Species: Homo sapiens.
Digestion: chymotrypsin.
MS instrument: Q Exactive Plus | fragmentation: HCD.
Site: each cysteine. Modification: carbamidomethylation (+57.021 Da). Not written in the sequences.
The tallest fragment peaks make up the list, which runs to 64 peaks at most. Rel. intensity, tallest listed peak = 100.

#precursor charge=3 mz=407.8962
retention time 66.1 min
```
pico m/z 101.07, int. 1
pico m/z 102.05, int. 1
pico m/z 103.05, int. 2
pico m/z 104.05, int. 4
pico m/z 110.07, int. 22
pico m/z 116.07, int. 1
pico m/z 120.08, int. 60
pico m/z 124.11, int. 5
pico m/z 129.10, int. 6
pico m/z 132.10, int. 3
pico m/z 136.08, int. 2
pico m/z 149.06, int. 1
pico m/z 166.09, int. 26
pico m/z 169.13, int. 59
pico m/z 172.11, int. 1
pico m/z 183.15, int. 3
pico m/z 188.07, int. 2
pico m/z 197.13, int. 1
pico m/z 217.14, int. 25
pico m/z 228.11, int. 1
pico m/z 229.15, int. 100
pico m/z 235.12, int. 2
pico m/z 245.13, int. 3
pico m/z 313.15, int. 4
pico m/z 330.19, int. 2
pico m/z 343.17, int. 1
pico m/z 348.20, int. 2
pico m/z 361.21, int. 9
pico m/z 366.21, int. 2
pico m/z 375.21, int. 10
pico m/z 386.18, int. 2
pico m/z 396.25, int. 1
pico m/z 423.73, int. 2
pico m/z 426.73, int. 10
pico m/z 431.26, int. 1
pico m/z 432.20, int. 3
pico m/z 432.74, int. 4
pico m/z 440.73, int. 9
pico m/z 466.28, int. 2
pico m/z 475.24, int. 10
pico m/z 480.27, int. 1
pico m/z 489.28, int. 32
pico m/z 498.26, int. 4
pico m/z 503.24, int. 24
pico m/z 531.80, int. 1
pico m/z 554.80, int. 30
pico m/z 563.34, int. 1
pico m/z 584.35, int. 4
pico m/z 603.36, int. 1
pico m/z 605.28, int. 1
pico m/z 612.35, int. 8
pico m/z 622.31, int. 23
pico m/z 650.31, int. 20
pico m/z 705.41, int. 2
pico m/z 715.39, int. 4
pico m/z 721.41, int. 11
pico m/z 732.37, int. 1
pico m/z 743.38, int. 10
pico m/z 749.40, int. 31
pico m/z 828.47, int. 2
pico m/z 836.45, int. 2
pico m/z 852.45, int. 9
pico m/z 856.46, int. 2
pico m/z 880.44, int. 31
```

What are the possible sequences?
LMGERLGVHPL (confidence 0.99)

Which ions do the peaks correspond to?
102.05 (imm E); 104.05 (imm M); 110.07 (imm H); 132.10 (y1+); 217.14 (a2+); 229.15 (y2+); 245.13 (b2+); 343.17 (int GER); 348.20 (y3-H2O+); 366.21 (y3+); 396.25 (y7++); 480.27 (y9-H2O++); 489.28 (y9++); 554.80 (y10++); 856.46 (b8+)

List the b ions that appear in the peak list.
b2 and b8.